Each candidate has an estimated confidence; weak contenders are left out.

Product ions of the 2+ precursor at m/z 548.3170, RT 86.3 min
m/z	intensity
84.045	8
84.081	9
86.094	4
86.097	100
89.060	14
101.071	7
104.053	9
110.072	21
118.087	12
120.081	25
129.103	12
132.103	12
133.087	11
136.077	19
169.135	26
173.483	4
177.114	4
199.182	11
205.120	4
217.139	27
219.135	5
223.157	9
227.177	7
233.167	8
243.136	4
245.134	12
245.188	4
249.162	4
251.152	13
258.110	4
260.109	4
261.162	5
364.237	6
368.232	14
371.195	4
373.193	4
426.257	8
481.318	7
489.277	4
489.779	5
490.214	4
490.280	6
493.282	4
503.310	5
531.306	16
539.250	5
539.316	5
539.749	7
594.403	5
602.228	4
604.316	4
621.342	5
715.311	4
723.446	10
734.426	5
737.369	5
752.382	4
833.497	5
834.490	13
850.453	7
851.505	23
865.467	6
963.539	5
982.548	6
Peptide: IMQELLHIV 0.99
Elemental formula: C50H86N12O13S; Species: Homo sapiens; Order taken from the database: none
Annotated peaks:
84.045	8	Imm-E-H2O
84.081	9	n/a
86.094	4	n/a
86.097	100	Imm-L/I
89.060	14	n/a
101.071	7	Imm-Q
104.053	9	Imm-M
110.072	21	Imm-H
118.087	12	y1
120.081	25	n/a
129.103	12	n/a
132.103	12	n/a
133.087	11	n/a
136.077	19	n/a
169.135	26	n/a
173.483	4	n/a
177.114	4	n/a
199.182	11	int. LL-CO
205.120	4	n/a
217.139	27	a2
219.135	5	n/a
223.157	9	int. LH-CO
227.177	7	int. LL
233.167	8	n/a
243.136	4	int. EL
245.134	12	b2
245.188	4	n/a
249.162	4	n/a
251.152	13	int. LH
258.110	4	int. QE
260.109	4	int. MQ
261.162	5	n/a
364.237	6	int. LLH
368.232	14	y3
371.195	4	int. QEL
373.193	4	b3
426.257	8	y7(2+)
481.318	7	y4
489.277	4	n/a
489.779	5	b8(2+)
490.214	4	n/a
490.280	6	n/a
493.282	4	int. ELLH
503.310	5	n/a
531.306	16	n/a
539.250	5	n/a
539.316	5	prec-H2O(2+)
539.749	7	n/a
594.403	5	y5
602.228	4	n/a
604.316	4	n/a
621.342	5	n/a
715.311	4	n/a
723.446	10	y6
734.426	5	n/a
737.369	5	n/a
752.382	4	n/a
833.497	5	y7-H2O
834.490	13	n/a
850.453	7	n/a
851.505	23	y7
865.467	6	b7
963.539	5	n/a
982.548	6	y8

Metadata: The specimen is from Homo sapiens. Recorded for this sample: run type: fraction series; strain: SK-N-MC expressing HLA-A*02:01; material: cells; health: Ewing sarcoma; treatment: interferon gamma; dose: 100 IU/mL; time: 24 h; extract: HLA class I peptides (bb7.2 immunoprecipitation); fraction: 4. Digestion enzyme: none used. The peptide ions were fragmented by HCD; the mass spectrometer was Orbitrap Fusion.